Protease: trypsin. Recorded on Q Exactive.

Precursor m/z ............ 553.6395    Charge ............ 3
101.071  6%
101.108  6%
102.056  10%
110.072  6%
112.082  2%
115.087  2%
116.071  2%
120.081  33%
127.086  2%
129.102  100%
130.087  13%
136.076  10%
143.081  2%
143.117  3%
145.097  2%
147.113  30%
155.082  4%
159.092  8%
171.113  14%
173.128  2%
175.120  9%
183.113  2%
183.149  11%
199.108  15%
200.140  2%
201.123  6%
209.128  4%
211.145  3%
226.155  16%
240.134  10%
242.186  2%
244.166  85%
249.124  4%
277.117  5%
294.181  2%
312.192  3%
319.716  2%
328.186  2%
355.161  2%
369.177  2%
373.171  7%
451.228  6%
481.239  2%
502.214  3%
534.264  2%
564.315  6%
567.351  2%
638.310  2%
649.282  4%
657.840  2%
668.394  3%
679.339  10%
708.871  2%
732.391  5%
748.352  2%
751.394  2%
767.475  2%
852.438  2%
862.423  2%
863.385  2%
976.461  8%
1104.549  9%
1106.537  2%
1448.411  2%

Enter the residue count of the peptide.
14 residues long.

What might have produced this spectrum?
TPIKLDVFEKEDPK
Certainty: confident

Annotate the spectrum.
147.11	y1
244.17	y2
1106.54	y9
199.11	b2
312.19	b3
668.39	b6
129.10	y1-H2O
130.09	y1-NH3
226.16	y2-H2O
294.18	b3-H2O
171.11	a2
328.19	internal LDV
355.16	internal KED-H2O
373.17	internal KED
502.21	internal EKED
567.35	internal PIKLD
101.11	imm K
102.06	imm E
120.08	imm F

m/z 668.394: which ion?
Ion: b6. m/z: 668.394. Corresponds to the first 6 residues (TPIKLD), charge 1+.

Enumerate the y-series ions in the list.
y1, y2 and y9.

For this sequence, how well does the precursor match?
The theoretical value, m/z 553.6382, yields a relative error of +2.4 ppm.

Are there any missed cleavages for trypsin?
2 found, after K4 and K10.